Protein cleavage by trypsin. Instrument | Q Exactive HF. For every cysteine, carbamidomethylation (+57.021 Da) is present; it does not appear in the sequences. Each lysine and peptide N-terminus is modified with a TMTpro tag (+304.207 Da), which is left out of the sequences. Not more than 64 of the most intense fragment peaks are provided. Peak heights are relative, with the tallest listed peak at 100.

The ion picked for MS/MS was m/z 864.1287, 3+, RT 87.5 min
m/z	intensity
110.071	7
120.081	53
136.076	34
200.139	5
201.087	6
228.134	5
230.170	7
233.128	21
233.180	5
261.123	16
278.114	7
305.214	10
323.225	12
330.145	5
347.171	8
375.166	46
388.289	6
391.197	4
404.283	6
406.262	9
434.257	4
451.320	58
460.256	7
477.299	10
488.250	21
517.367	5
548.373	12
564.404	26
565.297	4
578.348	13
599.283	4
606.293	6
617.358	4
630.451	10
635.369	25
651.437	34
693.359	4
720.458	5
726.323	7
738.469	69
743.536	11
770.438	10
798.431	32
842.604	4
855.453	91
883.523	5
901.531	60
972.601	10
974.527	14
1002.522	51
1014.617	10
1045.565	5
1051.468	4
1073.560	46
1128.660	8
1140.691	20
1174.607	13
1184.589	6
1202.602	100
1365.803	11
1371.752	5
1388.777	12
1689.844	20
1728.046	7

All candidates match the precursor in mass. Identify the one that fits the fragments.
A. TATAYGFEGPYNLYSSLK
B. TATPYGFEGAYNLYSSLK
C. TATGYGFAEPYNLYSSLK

Option C: TATGYGFAEPYNLYSSLK.

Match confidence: 99%
Fragment matches:
mz,ion
451.320,y1
564.404,y2
651.437,y3
738.469,y4
901.531,y5
1014.617,y6
1128.660,y7
1388.777,y9
406.262,b1
477.299,b2
578.348,b3
635.369,b4
798.431,b5
855.453,b6
1002.522,b7
1073.560,b8
1202.602,b9
1689.844,b13
720.458,y4-18
883.523,y5-18
1371.752,y9-17
617.358,b4-18
1184.589,b9-18
770.438,a5
974.527,a7
1045.565,a8
1174.607,a9
200.139,internal-NL-28
201.087,internal-AE
228.134,internal-NL
233.128,internal-PY-28
261.123,internal-PY
278.114,internal-YN
375.166,internal-PYN
391.197,internal-YNL
488.250,internal-PYNL
120.081,immonium F
136.076,immonium Y
305.214,whole tag